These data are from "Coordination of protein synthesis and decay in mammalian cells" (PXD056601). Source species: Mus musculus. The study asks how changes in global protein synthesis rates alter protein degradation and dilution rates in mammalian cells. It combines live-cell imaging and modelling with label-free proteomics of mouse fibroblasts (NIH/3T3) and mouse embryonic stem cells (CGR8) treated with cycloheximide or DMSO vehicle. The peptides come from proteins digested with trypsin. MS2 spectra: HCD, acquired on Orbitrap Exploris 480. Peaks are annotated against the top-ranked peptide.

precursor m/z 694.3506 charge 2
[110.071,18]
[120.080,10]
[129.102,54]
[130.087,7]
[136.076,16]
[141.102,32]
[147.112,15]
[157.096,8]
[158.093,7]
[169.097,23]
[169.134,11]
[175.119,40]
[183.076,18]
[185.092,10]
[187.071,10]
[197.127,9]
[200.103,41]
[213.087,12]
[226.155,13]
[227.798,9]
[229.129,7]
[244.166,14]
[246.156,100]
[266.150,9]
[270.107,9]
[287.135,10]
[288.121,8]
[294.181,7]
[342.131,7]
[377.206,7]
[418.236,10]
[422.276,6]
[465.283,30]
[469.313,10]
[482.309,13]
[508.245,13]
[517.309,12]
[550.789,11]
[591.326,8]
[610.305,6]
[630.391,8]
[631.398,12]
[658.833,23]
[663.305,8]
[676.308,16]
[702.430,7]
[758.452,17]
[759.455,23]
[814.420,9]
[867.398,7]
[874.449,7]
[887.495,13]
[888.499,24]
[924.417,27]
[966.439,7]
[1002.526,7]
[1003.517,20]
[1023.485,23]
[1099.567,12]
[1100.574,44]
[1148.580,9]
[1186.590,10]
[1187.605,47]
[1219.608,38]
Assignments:
imm(F) 120.080
y1-H2O 129.102
y1-NH3 130.087
a2 141.102
y1 147.112
b2 169.097
b3 266.150
internal PPV 294.181
y13^2 610.305
y14^2 658.833
y7 663.305
y9 867.398
y10 924.417
y11 1023.485
y13 1219.608
Assignment: APPVVGGFNSNGGSK (prob. 0.99)
PTMs: none; Elemental formula: C60H94N18O20; Calculated mass: 1386.6892 Da; Precursor error: -1.8 ppm; Bonds covered: 8 of 14; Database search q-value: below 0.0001; Source protein: D-glucuronyl C5-epimerase (Glce, Q9EPS3); Species: Mus musculus; Residues whose order the peaks leave open: G7-F8, N9-S14